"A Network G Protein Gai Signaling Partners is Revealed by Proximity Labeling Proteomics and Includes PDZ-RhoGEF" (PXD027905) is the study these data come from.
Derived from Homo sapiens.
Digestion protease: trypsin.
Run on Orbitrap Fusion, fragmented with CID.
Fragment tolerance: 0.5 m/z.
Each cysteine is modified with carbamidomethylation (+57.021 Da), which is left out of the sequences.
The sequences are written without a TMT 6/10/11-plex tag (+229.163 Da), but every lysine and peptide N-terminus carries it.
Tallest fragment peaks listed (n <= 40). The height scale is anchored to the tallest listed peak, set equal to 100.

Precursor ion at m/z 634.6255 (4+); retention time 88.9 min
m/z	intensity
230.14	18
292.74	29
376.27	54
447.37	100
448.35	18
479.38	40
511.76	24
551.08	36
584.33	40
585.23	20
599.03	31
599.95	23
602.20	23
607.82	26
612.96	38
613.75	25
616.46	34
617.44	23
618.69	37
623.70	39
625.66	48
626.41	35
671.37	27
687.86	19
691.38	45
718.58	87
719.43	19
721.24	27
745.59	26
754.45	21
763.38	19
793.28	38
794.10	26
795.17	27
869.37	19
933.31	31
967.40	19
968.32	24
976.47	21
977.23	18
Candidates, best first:
#1 AHLGTALKANPFGGASHAK	99%
Formula: C106[13C]12H190N29[15N]3O29
Matched intensity: 51%
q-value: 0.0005
Protein: Small ribosomal subunit protein uS12 (RPS23, P62266)
Protein's organism: Homo sapiens
Measured neutral mass: 2534.473 Da
Ion assignments:
292.74: y3++
376.27: y1
447.37: y2
448.35: y2 isotope
479.38: b10+++
511.76: b11+++
551.08: y9++
584.33: y3
585.23: y3 isotope
599.03: b14+++ or y10-H2O++
607.82: y10++
671.37: y4
691.38: b5-H2O
718.58: b10++
869.37: b13++ or y13-H2O++
933.31: b15++
976.47: b16++